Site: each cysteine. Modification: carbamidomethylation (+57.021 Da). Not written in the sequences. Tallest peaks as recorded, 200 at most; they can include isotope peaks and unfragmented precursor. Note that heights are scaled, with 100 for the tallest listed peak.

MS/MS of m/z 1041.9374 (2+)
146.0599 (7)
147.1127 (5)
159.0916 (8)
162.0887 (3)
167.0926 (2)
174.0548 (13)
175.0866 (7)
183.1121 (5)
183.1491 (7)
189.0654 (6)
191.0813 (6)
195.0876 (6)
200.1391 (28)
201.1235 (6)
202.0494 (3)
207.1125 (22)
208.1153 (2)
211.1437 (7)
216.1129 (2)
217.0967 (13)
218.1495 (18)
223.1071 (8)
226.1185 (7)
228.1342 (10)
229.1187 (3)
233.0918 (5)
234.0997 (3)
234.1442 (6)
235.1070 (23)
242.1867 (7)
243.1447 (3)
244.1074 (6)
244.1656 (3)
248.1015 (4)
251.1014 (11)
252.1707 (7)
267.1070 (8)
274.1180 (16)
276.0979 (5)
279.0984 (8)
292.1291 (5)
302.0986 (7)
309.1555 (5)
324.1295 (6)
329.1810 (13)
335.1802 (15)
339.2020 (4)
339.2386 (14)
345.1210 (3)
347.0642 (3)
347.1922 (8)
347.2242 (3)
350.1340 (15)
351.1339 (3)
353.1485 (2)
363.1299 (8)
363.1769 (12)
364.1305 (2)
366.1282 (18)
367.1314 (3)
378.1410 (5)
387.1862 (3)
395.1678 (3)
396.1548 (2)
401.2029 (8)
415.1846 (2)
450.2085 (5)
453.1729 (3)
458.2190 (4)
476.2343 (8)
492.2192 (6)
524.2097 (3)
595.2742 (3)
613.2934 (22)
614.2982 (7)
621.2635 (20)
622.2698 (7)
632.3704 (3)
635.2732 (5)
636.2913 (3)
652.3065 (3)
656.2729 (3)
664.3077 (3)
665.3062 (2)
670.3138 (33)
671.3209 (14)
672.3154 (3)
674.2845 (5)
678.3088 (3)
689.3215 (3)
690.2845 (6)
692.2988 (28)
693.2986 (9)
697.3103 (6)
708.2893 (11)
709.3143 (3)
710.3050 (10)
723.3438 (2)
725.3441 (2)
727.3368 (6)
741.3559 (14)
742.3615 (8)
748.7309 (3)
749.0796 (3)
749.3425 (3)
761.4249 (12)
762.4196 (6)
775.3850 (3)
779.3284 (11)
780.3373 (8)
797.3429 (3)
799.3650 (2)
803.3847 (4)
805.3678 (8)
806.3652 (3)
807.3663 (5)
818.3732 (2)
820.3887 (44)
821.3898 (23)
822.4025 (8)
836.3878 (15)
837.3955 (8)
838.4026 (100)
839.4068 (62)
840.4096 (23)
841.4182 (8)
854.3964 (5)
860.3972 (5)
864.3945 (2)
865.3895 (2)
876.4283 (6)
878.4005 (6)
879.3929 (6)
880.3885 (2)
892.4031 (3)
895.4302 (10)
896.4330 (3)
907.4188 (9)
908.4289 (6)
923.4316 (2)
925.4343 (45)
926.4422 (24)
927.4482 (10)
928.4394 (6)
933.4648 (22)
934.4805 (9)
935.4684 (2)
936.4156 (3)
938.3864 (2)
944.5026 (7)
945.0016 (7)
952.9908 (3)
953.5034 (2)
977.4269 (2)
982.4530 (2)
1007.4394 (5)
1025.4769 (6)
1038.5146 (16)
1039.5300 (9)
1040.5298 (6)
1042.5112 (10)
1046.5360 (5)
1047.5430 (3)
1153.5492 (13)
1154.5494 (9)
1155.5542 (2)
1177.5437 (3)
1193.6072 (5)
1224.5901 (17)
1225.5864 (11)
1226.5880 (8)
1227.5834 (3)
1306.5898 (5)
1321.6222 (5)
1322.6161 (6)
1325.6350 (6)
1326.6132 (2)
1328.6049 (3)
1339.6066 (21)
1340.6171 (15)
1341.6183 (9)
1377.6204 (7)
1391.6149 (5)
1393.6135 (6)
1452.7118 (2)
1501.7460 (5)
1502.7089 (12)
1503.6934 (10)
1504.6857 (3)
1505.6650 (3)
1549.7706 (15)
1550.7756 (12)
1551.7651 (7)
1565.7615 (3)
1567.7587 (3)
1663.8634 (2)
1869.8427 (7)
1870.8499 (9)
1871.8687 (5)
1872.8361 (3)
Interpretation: FSCWYDADLSPAGHEEAK
Posterior probability: 0.99
Modifications: only the fixed ones
Calculated mass: 2081.8789 Da
Mass error: -9.0 ppm
Bonds covered: 14 of 17
Source protein: Probable phosphoglycerate mutase 4 (PGAM4, Q8N0Y7)
Taxon: Homo sapiens
Precursor neutral mass: 2081.860 Da
Stretches of unproven order: F1-S2, C3-Y5
Peak assignments:
* 838.4026 = y8
* 839.4068 = y8+i
* 925.4343 = y9
* 820.3887 = y8-H2O
* 670.3138 = y6
* 200.1391 = y2-H2O
* 926.4422 = y9+i
* 840.4096 = y8+2i
* 235.1070 = b2
* 821.3898 = y8-H2O+i
* 207.1125 = a2
* 613.2934 = y5
* 1339.6066 = y13
* 621.2635 = int(PAGHEE)
* 218.1495 = y2
* 1224.5901 = y12
* 1038.5146 = y10
* 350.1340 = int(YDA)
* 1340.6171 = y13+i
* 741.3559 = y7
* 671.3209 = y6+i
* 1153.5492 = y11
* 329.1810 = y3-H2O
* 217.0967 = b2-H2O
* 363.1769 = int(PAGH)
* 1225.5864 = y12+i
* 251.1014 = int(YD-CO)
* 927.4482 = y9+2i
* 1154.5494 = y11+i
* 907.4188 = y9-H2O
* 1341.6183 = y13+2i
* 476.2343 = y4
* 742.3615 = y7+i
* 841.4182 = y8+3i
* 279.0984 = int(YD)
* 159.0916 = Imm-W
* 267.1070 = int(HE)
* 1226.5880 = y12+2i
* 347.1922 = y3
* 614.2982 = y5+i
* 226.1185 = int(PAG)
* 302.0986 = int(DAD)
* 622.2698 = int(PAGHEE)+i
* 908.4289 = y9-H2O+i
* 201.1235 = y2-NH3
* 195.0876 = int(GH)
* 324.1295 = int(GHE)
* 492.2192 = int(PAGHE)
* 147.1127 = y1
* 458.2190 = y4-H2O
* 1227.5834 = y12+3i
* 351.1339 = int(YDA)+i
* 387.1862 = int(ADLS)
* 229.1187 = int(DL)
* 395.1678 = int(AGHE)
* 652.3065 = y6-H2O
* 453.1729 = int(GHEE)
* 723.3438 = y7-H2O
* 208.1153 = a2+i
* 1155.5542 = y11+2i
* 415.1846 = int(DADL)
* 167.0926 = int(GH-CO)

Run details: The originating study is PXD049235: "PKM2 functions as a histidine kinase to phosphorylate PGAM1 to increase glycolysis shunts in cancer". The sample analysed here came from Homo sapiens. Recorded for this sample: strain: A549; material: cells; extract: PGAM1 immunoprecipitate, in-gel digest. Proteins were digested with trypsin. MS2 spectra: HCD, acquired on Q Exactive HF.